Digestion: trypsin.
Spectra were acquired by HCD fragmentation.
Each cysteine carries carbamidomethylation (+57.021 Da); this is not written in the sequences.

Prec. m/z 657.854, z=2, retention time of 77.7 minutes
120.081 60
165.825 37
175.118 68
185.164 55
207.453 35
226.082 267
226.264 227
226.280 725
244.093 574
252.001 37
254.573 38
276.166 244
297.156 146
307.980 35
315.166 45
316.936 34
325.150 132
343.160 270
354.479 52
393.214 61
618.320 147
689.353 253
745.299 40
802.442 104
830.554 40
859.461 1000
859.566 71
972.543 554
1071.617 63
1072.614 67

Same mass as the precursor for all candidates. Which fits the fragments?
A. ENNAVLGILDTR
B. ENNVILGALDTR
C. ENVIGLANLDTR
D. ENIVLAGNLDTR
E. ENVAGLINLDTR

Candidate C.

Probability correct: 99%
Peak identities: 175.12 [y1], 226.08 [b2-H2O], 244.09 [b2], 276.17 [y2], 315.17 [a3], 325.15 [b3-H2O], 343.16 [b3], 393.21 [y7-NH3++], 618.32 [y5], 689.35 [y6], 802.44 [y7], 859.46 [y8], 972.54 [y9], 1071.62 [y10], 1072.61 [y10 13C]